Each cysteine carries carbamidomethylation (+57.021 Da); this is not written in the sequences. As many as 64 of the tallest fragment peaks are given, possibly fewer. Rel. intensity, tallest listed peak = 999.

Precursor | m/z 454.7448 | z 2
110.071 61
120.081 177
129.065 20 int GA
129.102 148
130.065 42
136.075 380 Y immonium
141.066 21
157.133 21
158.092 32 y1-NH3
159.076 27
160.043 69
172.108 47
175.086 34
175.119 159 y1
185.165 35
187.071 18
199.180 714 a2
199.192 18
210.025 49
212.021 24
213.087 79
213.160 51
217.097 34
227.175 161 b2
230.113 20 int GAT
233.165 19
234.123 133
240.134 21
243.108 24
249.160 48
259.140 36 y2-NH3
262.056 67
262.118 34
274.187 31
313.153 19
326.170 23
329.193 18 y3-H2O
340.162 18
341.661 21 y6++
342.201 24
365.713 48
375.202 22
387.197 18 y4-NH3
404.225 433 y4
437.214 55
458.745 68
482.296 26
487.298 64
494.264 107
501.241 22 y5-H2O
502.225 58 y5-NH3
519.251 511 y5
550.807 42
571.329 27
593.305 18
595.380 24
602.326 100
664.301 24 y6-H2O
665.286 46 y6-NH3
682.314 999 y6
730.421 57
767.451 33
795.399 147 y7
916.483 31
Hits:
* LIYDGATR [almost certain]
PTMs: none | Formula: C40H65N11O13 | Error: -1.4 ppm | Share of listed intensity explained: 64% | Source protein: Thiaminase-2/PQQC domain-containing protein (GLYMA_07G240700, A0A0R0JD77) | Residues: 24-31 | Protein's organism: Glycine max | Stretches of unproven order: G5-T7

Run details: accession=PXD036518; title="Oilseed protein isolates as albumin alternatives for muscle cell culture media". Sample details: organism: Glycine max; material: soybean protein isolate; extract: alkaline extraction, acid precipitation, soluble at pH 7.2, ultrafiltration 3 kDa. Digestion protease: trypsin. Instrument: Orbitrap Exploris 480, HCD.